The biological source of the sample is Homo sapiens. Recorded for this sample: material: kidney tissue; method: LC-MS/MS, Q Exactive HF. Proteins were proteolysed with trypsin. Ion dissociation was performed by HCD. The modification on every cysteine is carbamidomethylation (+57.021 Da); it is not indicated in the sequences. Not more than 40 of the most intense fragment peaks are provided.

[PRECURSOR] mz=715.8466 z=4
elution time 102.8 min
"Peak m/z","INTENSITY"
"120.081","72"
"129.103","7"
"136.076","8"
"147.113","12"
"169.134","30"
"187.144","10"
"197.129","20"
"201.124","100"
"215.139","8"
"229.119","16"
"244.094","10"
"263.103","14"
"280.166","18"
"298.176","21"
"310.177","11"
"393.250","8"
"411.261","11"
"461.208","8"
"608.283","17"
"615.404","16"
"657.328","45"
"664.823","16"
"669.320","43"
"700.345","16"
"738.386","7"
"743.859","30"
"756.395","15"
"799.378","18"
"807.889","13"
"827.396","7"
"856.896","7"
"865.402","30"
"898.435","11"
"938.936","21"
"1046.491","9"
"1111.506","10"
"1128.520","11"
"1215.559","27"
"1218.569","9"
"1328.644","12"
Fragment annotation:
  147.113 y1 +K
  310.177 y2 +Y
  827.396 y6
  898.435 y7 +A
  1128.520 y9 +TE
  1215.559 y10 +S
  608.283 y10^2+
  1328.644 y11 +L
  664.823 y11^2+
  700.345 y12^2+ +A
  743.859 y13^2+ +S
  807.889 y14^2+ +Q
  865.402 y15^2+ +D
  938.936 y16^2+ +F
  1111.506 y19^2+ +MDV
  1218.569 y21^2+ +TI
  229.119 b2 +DI
  129.103 y1-H2O
  799.378 y14-NH3^2+
  856.896 y15-NH3^2+
  201.124 a2
  298.176 a3
  169.134 internal PV-CO
  187.144 internal TI-CO
  197.129 internal PV
  215.139 internal TI
  244.094 internal DQ
  263.103 internal FD
  411.261 internal IPVT
  461.208 internal TIMD
  657.328 internal PVTIMD
  120.081 imm(F)
  136.076 imm(Y)
Top candidate: DIPVTIMDVFDQSALSTEAKEEMYK - secure, 99%
Mods: none
Precursor error: +0.5 ppm
Explained intensity: 85%
Backbone bonds with an ion: 15 of 24
From protein: Maspardin (SPG21, Q9NZD8)
Residues whose order the peaks leave open: D1-I2, P3-V4, T5-I6, M7-V9, T17-E18, K20-M23